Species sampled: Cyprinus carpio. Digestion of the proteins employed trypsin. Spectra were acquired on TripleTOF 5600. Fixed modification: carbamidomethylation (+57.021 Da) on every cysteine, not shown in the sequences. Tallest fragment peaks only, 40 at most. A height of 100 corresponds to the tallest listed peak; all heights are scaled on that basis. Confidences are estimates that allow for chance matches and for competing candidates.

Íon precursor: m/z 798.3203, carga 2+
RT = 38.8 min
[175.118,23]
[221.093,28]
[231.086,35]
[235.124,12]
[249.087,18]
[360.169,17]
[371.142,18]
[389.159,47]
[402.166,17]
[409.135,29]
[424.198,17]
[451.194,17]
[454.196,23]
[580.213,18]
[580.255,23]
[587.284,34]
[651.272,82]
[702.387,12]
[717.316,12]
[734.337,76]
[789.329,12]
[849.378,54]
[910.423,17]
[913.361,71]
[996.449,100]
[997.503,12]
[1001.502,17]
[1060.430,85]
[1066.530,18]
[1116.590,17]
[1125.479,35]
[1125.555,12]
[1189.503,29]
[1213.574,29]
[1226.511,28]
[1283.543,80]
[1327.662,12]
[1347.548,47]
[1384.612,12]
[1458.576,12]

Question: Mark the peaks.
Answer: 175.12 y1, 451.19 y3, 651.27 y5, 913.36 y7, 1060.43 y8, 1347.55 y11, 249.09 b2, 734.34 y6-CH4SO, 1125.48 y9-CH4SO, 1283.54 y11-CH4SO, 221.09 a2

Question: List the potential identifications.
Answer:
1) M(+15.99)TGTEFDFAEM(+15.99)ER (0.99)

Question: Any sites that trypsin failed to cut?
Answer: Missed cleavages: none.

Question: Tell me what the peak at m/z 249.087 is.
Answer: m/z 249.087: b2, the first 2 residues (MT), charge 1+.

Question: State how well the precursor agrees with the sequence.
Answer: A theoretical m/z of 798.3213 puts the error at -1.2 ppm.